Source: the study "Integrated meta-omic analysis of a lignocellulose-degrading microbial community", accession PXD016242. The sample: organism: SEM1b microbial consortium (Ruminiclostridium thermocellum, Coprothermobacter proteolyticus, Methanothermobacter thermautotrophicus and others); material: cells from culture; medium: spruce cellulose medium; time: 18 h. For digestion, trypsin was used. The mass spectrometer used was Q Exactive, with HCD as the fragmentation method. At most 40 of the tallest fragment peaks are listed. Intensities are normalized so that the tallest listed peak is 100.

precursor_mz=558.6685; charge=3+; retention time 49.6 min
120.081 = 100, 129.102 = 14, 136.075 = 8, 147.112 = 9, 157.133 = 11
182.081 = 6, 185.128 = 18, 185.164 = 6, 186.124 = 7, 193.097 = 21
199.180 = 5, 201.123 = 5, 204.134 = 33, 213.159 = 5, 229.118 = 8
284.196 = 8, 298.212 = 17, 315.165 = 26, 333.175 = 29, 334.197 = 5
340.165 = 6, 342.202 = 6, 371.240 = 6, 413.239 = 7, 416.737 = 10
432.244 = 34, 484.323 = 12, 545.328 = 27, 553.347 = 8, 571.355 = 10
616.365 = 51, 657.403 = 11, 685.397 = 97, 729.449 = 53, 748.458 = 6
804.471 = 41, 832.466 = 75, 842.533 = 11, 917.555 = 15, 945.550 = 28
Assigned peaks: 147.112 [y(1) +K], 204.134 [y(2) +G], 333.175 [y(3) +E], 432.244 [y(4) +V], 545.328 [y(5) +I], 616.365 [y(6) +A], 729.449 [y(7) +L], 842.533 [y(8) +L], 371.240 [b(3) +RLT], 186.124 [b(3)++], 484.323 [b(4) +L], 571.355 [b(5) +S], 685.397 [b(6) +N], 832.466 [b(7) +F], 416.737 [b(7)++], 945.550 [b(8) +L], 129.102 [y(1)-H2O], 315.165 [y(3)-H2O], 553.347 [b(5)-H2O], 334.197 [b(6)-H2O++], 657.403 [a(6)], 804.471 [a(7)], 917.555 [a(8)], 157.133 [LA-CO internal], 185.128 [LA internal], 185.164 [IV-CO internal], 201.123 [LS internal], 213.159 [IV internal], 229.118 [VE internal], 284.196 [AIV internal], 298.212 [LLA internal], 342.202 [IVE internal], 413.239 [AIVE internal], 120.081 [immonium F]
First choice: RLTLSNFLLAIVEGK
Probability correct: 99%
Modifications: none
Elemental formula: C77H132N20O21
Precursor mass error: -2.3 ppm
Explained intensity: 94%
Bond coverage: 12 of 14
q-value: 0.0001
From protein: DAK2 domain protein (COPRO5265_0277, B5Y797)
Position in protein: 105-119
Organism: Coprothermobacter proteolyticus
Precursor neutral mass: 1672.984 Da